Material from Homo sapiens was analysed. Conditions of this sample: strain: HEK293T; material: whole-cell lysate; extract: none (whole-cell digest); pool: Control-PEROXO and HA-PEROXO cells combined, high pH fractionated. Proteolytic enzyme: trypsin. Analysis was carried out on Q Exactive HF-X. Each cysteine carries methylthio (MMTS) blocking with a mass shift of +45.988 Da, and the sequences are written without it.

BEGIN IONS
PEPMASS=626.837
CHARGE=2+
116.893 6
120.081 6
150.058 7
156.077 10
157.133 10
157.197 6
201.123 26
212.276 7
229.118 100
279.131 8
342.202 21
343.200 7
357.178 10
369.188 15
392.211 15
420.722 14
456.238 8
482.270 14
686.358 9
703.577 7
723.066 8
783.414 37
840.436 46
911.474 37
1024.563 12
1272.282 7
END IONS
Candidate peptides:
- VEIAGPGFINVH: secure, 99%
Elemental formula: C58H89N15O16
Theoretical neutral mass: 1251.6612 Da
From protein: Arginine--tRNA ligase, cytoplasmic (RARS1, P54136)
Residues: 154-165
Neutral mass: 1251.659 Da
Ion assignments: {"120.08": "F immonium", "156.08": "y1", "201.12": "a2", "229.12": "b2", "342.20": "b3", "369.19": "y3", "392.21": "y7++", "420.72": "y8++", "456.24": "y9++", "482.27": "y4", "686.36": "y6", "783.41": "y7", "840.44": "y8", "911.47": "y9", "1024.56": "y10"}